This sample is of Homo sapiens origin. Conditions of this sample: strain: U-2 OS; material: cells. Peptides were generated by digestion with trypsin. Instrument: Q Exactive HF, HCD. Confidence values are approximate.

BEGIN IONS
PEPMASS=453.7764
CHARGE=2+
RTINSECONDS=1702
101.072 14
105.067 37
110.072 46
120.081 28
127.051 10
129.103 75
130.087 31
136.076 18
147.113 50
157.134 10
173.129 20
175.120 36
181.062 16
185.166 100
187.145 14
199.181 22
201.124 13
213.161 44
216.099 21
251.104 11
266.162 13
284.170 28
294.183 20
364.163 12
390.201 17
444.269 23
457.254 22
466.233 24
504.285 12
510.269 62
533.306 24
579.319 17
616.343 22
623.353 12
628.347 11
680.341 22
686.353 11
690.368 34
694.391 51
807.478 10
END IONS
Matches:
#1 VLALPEHK (confidence 0.99)
Mods: none | Elemental formula: C42H71N11O11 | Monoisotopic mass: 905.5335 Da | Intensity explained: 50% | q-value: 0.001
Annotated peaks:
- imm. H, 110.072
- y1-H2O, 129.103
- y1-NH3, 130.087
- y1, 147.113
- a2, 185.166
- b2, 213.161
- y2-H2O, 266.162
- y2, 284.170
- PEH internal, 364.163
- y4, 510.269
- y5, 623.353
- y6, 694.391
- y7, 807.478